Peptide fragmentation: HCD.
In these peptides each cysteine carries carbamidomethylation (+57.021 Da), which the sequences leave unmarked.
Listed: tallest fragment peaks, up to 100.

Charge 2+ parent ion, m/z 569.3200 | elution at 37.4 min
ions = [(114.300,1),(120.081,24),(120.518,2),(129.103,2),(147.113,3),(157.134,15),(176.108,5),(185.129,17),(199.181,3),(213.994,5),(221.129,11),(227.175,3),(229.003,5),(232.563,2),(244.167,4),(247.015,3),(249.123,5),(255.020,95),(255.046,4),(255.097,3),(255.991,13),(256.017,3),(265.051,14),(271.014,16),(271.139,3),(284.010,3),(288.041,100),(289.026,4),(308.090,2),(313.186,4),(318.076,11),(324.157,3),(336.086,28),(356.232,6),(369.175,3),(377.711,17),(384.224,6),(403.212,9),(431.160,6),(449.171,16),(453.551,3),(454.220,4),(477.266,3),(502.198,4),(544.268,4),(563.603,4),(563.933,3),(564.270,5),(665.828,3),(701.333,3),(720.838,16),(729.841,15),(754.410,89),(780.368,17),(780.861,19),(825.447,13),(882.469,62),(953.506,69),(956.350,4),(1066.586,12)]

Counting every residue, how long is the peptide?
12 residues long.

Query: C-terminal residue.
Lysine, symbol K.

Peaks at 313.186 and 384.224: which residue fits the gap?
Spacing 71.038 -> alanine (A), residue mass 71.037.

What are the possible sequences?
{"ALAGAPLDNAPK": "99%"}

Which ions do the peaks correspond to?
y1 = 147.113 | y2 = 244.167 | y5 = 544.268 | y7 = 754.410 | y7++ = 377.711 | y8 = 825.447 | y9 = 882.469 | y10 = 953.506 | y11 = 1066.586 | b2 = 185.129 | b4 = 313.186 | b5 = 384.224 | y1-H2O = 129.103 | a2 = 157.134 | a5 = 356.232